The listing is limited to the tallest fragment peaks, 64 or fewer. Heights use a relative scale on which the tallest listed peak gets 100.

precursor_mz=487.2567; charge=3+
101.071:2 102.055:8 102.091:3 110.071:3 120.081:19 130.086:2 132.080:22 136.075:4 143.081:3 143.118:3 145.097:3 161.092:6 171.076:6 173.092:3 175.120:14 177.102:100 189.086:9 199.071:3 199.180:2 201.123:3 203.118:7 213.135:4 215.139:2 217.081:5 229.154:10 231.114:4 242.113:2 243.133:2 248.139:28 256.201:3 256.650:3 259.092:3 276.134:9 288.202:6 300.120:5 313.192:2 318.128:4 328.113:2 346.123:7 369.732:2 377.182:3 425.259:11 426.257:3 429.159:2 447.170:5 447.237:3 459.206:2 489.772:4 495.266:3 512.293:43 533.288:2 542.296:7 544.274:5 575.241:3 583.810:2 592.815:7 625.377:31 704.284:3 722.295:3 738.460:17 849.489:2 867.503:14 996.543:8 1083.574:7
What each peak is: 102.06 [immonium E], 110.07 [immonium H], 120.08 [immonium F], 145.10 [internal AT-CO], 161.09 [internal TS-CO], 171.08 [internal TS-H2O], 173.09 [internal AT], 175.12 [y1], 177.10 [a1], 189.09 [internal TS], 199.07 [internal SE-H2O], 201.12 [internal LS], 213.14 [y3(2+)], 215.14 [internal EL-CO], 217.08 [internal SE], 243.13 [internal EL], 248.14 [a2], 256.65 [y4(2+)], 259.09 [internal EE], 276.13 [b2], 288.20 [y2], 300.12 [internal TSE-H2O], 313.19 [y5(2+)], 318.13 [internal TSE], 328.11 [internal SEE-H2O], 346.12 [internal SEE], 369.73 [y6(2+)], 377.18 [b3], 425.26 [y3], 447.17 [internal TSEE], 459.21 [internal SEEL], 489.77 [y8-H2O(2+)], 495.27 [y4-NH3], 512.29 [y4], 533.29 [y9-H2O(2+)], 542.30 [y9(2+)], 575.24 [b5-H2O], 583.81 [y10-H2O(2+)], 592.82 [y10(2+)], 625.38 [y5], 704.28 [b6-H2O], 722.30 [b6], 738.46 [y6], 849.49 [y7-H2O], 867.50 [y7], 996.54 [y8], 1083.57 [y9]
Sequences that fit:
1. [Carbamidomethyl]-FATSEELLSHLR	0.70

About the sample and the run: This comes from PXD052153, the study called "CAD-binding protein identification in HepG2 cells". The sample analysed here came from Homo sapiens. Sample details: strain: HepG2; material: cell lysate; genotype: stable expression of FLAG-tagged CAD; treatment: pull-down with bait FLAG-CAD; extract: anti-FLAG M2 affinity purification, on-bead tryptic digest. The peptides come from proteins digested with trypsin. Spectra from Q Exactive, fragmentation method HCD.